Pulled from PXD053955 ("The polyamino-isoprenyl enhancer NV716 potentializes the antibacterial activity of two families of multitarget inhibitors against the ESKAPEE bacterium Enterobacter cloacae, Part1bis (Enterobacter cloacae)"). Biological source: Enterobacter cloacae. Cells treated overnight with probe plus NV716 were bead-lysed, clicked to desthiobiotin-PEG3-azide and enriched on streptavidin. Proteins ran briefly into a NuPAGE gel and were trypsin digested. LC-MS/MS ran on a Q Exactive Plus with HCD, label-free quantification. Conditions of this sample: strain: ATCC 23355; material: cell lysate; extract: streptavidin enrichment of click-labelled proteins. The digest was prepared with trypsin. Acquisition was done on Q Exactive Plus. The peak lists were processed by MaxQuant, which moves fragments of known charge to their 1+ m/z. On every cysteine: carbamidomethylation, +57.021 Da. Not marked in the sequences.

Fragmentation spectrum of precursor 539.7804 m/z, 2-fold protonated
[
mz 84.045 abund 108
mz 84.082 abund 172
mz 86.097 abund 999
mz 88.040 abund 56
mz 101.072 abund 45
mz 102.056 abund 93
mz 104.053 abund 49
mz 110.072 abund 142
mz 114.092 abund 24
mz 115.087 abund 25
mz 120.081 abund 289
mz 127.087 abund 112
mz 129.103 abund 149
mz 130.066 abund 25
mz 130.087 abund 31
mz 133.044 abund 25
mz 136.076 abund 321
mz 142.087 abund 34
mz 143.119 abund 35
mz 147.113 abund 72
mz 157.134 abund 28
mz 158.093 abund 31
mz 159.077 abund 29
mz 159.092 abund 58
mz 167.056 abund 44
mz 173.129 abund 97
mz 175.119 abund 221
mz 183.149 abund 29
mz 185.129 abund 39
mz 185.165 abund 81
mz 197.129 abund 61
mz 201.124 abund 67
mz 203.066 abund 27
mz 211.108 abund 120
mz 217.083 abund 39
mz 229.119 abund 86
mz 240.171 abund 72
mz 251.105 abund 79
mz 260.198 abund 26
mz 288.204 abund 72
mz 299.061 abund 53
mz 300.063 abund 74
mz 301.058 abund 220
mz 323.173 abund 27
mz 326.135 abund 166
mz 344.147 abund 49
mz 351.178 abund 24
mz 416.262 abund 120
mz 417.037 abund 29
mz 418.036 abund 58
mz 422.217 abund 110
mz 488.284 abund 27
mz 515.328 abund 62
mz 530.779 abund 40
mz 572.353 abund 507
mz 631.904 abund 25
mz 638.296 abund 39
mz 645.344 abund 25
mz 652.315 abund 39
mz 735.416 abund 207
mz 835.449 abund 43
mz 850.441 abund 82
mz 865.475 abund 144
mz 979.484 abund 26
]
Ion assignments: y1 at 175.119 | y2 at 288.204 | y3 at 416.262 | y4 at 515.328 | y5 at 572.353 | y6 at 735.416 | y7 at 850.441 | b1 at 142.087 | b2 at 229.119 | b3 at 344.147 | y1-NH3 at 158.093 | b2-H2O at 211.108 | b3-H2O at 326.135 | a1 at 114.092 | a2 at 201.124 | prec-H2O++ at 530.779 | internal-SD at 203.066 | Imm-Q-NH3 at 84.045 | Imm-L/I at 86.097 | Imm-D at 88.040 | Imm-Q at 101.072 | Imm-Y at 136.076
Potential peptides: {"[Formyl]-LSDYGVQLR": "moderate, 75%", "LS[Formyl]DYGVQLR": "very low, 15%"}
The fragments leave the site open.
Source protein: Small ribosomal subunit protein uS4 (rpsD, A0A0M3F0X6) | Species: Enterobacter cloacae